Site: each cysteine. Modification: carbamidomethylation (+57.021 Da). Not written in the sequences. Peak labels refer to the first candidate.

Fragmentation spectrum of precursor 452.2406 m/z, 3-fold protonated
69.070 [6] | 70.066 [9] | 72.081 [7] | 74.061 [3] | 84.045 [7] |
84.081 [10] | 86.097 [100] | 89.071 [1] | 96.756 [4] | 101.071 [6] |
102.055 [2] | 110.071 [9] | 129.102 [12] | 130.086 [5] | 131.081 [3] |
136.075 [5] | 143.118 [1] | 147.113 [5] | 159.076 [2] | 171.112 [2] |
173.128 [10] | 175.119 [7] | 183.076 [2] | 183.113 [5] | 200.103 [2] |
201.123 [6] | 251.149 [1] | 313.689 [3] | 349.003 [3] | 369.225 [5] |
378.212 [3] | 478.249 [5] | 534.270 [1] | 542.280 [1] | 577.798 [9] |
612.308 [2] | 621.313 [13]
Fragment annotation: y1 +R 175.12; y3 +PP 369.23; y5^2 +TR 313.69; y6^2 +E 378.21; y8^2 +AE 478.25; y10^2 +AQ 577.80; y11^2 +S 621.31; b2 +IS 201.12; b10^2 542.28; y11-H2O^2 612.31; b2-H2O 183.11; a2 173.13; internal SA-CO 131.08; internal SA 159.08; internal AQ 200.10; immonium P 70.07; immonium T 74.06; immonium E-H2O 84.05; immonium L/I 86.10; immonium Q 101.07; immonium E 102.06
Possible identities:
1) ISAQAEETRPPR: 0.99
Mods: none; Formula: C56H95N19O20; Calculated mass: 1353.7001 Da; Error: -0.1 ppm; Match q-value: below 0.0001; Source protein: Beta-ureidopropionase (TRIADDRAFT_26813, B3RYX4); Location: 58-69; Measured neutral mass: 1353.700 Da

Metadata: Species: Trichoplax sp. H2. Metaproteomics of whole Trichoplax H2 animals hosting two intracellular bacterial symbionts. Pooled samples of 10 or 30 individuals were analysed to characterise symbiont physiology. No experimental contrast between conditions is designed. Sample details: material: whole animals. Digestion of the proteins employed trypsin. Spectra were recorded on Q Exactive using HCD fragmentation.